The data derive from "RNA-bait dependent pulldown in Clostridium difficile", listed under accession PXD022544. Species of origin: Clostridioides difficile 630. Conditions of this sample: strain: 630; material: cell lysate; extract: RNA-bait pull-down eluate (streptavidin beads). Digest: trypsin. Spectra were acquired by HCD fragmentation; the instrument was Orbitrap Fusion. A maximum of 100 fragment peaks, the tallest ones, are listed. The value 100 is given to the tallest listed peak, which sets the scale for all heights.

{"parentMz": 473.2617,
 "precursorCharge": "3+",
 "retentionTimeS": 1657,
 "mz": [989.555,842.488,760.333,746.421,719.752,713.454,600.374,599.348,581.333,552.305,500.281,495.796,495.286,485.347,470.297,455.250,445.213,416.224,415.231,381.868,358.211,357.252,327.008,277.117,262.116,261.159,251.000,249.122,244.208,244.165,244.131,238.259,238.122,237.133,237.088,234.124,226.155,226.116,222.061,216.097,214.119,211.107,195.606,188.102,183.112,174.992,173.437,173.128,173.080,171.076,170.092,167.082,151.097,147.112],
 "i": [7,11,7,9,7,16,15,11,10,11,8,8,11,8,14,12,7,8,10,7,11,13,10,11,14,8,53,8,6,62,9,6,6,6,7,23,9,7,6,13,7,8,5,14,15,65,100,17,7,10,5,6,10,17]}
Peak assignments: 147.112 (y1 +K) | 244.165 (y2 +P) | 357.252 (y3 +L) | 485.347 (y4 +K) | 600.374 (y5 +D) | 713.454 (y6 +I) | 842.488 (y7 +E) | 989.555 (y8 +F) | 495.286 (y8++) | 552.305 (y9++ +N) | 216.097 (b2 +NT) | 226.155 (y2-H2O) | 188.102 (a2) | 470.297 (internal IDKL)
Hits:
  NTVNFEIDKLPK (99%)
PTMs: none; Molecular formula: C64H104N16O20; Error: +1.4 ppm; Intensity explained: 29%; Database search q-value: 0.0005; Species: Clostridioides difficile; Observed mass: 1416.763 Da; Order not fixed by the main ion series: N1-T2